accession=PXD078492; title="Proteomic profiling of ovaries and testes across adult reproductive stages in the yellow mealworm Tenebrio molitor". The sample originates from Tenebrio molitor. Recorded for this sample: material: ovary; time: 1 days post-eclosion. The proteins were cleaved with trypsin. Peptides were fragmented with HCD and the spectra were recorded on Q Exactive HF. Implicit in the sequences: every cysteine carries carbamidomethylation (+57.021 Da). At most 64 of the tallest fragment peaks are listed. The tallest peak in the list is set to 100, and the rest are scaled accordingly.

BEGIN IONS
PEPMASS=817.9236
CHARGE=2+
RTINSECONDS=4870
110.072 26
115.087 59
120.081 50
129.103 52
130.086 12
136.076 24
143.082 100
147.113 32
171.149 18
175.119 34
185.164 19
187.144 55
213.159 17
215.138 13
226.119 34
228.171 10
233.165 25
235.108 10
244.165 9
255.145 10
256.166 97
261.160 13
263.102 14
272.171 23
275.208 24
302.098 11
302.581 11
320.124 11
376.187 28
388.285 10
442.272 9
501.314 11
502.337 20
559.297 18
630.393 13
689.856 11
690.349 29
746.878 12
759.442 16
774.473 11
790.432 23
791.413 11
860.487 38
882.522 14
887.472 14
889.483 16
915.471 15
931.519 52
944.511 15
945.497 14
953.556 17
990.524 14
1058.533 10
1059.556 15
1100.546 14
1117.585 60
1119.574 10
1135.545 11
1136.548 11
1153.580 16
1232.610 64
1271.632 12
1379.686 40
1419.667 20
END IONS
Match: [Carbamyl]-VLFDGEATEQNIKK
Chance of being right: 85%
Modifications: carbamylation on the N-terminus; Calculated mass: 1633.8312 Da; Error: +0.9 ppm; Explained intensity: 60%; Cleavages seen: 11 of 13; Protein: Protein disulfide-isomerase (GEV33_011482, A0A8J6HC11); Taxon: Tenebrio molitor; Precursor neutral mass: 1633.833 Da; Residues whose order the peaks leave open: G5-E6, N11-I12
Peaks accounted for:
147.113,y1+ +K
275.208,y2+ +K
502.337,y4+ +NI
630.393,y5+ +Q
759.442,y6+ +E
860.487,y7+ +T
931.519,y8+ +A
1117.585,y10+ +GE
559.297,y10++
1232.610,y11+ +D
1379.686,y12+ +F
690.349,y12++
746.878,y13++ +L
143.082,b1+ +[Carbamyl]-V
256.166,b2+ +L
129.103,y1-H2O+
130.086,y1-NH3+
1100.546,y10-NH3+
115.087,a1+
228.171,a2+
233.165,internal-LF-CO
235.108,internal-FD-CO
261.160,internal-LF
263.102,internal-FD
302.098,internal-DGE
320.124,internal-FDG
376.187,internal-LFD
120.081,imm(F)